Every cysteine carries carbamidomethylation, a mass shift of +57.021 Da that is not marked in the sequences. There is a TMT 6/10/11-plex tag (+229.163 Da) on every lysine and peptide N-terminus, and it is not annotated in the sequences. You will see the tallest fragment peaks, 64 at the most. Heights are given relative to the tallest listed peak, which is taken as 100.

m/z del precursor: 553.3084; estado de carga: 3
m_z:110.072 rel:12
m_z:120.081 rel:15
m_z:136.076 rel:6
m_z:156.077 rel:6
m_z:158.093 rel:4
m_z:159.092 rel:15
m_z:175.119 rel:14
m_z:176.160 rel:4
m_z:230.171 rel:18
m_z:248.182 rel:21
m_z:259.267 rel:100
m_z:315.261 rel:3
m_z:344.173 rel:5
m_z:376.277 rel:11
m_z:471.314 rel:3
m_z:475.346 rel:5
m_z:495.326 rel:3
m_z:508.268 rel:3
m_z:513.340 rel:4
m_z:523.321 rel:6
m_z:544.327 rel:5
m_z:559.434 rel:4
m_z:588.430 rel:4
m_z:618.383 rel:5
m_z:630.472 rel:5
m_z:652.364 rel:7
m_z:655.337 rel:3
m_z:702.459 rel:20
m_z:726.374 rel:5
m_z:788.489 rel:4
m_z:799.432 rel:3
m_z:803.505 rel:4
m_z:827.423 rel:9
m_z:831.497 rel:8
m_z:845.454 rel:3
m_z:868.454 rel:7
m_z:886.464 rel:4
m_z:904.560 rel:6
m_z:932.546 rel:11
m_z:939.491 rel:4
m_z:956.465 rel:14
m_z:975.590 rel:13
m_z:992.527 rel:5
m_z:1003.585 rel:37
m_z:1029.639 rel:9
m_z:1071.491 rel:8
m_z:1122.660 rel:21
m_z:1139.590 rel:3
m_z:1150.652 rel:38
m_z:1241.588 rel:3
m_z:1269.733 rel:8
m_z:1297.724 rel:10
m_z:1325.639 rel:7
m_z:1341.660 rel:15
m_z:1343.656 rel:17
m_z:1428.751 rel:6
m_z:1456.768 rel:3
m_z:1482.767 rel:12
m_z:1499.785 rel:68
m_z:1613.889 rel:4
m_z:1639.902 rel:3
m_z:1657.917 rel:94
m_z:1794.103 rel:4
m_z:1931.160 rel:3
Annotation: F immonium 120.08, y1-NH3 158.09, W immonium 159.09, y1 175.12, whole tag 230.17, y2-NH3 344.17, y3 508.27, a1 559.43, y4 655.34, b2 702.46, y5 726.37, a3 803.51, y6 827.42, b3 831.50, b4 932.55, y7 956.47, a5 975.59, b5 1003.59, y8 1071.49, a6 1122.66, b6 1150.65, a7 1269.73, b7 1297.72, precursor 1657.92
Possible peptides:
- KDETAFFWR, 0.99
PTMs: only the fixed ones | Elemental formula: C73[13C]8H118N16[15N]2O19 | Monoisotopic mass: 1656.9030 Da | Share of listed intensity explained: 49% | Cleavages seen: 8 of 8 | Protein's organism: Bacillus subtilis | Cleavage: one end was not made by the enzyme

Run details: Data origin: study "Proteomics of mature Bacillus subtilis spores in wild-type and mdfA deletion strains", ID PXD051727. The sample was prepared from Bacillus subtilis PY79. Sample conditions: strain: PY79; material: mature spores; extract: high pH reversed-phase peptide fraction; fraction: 6. Cleavage enzyme: trypsin. The mass spectrometer was Orbitrap Fusion.